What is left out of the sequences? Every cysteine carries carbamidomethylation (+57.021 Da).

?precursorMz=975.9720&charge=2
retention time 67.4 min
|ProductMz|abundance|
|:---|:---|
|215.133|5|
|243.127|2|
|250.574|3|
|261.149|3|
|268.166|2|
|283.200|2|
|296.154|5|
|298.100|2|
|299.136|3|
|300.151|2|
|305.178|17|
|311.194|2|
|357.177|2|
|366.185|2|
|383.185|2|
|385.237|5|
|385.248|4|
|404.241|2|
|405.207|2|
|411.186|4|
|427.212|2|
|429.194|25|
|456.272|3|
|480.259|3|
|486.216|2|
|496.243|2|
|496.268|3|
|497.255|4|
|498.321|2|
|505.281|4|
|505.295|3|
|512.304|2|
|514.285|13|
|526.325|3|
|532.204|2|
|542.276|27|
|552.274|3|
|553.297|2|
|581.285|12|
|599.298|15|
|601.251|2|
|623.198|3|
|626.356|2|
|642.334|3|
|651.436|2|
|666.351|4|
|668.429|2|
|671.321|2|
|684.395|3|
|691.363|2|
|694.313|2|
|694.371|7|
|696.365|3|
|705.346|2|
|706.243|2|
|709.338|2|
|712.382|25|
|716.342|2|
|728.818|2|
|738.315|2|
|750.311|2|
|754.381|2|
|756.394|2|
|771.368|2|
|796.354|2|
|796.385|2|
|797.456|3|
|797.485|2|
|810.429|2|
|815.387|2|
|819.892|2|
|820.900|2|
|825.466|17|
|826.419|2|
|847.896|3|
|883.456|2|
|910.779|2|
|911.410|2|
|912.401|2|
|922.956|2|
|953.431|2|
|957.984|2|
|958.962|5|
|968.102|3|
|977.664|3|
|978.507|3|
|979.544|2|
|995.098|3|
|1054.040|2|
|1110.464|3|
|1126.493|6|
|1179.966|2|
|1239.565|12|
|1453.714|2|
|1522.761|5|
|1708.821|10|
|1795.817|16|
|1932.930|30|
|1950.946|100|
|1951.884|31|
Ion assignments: 1950.946 precursor, 542.276 b5, 712.382 b7, 429.194 b4, 305.178 y3, 825.466 b8, 599.298 b6, 514.285 a5, 581.285 b6-H2O, 1239.565 y11, 1708.821 y16, 694.371 b7-H2O, 1126.493 y10, 296.154 b3-H2O, 1522.761 y14, 411.186 b4-H2O, 505.295 y5, 705.346 y13++, 796.354 y7, 911.410 y8, 404.241 y4, 357.177 internal-ADIG
Putative peptide: ELADIGLLNTDCMTVTGK
Reliability: very high, 99%
Modifications: only the fixed ones | Monoisotopic mass: 1949.9438 Da | Matched intensity: 55% | Backbone bonds with an ion: 11 of 17 | Order not fixed by the main ion series: E1-L2, A3-D4, N9-T10, C12-M13, T16-K18

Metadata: Digestion was done with trypsin.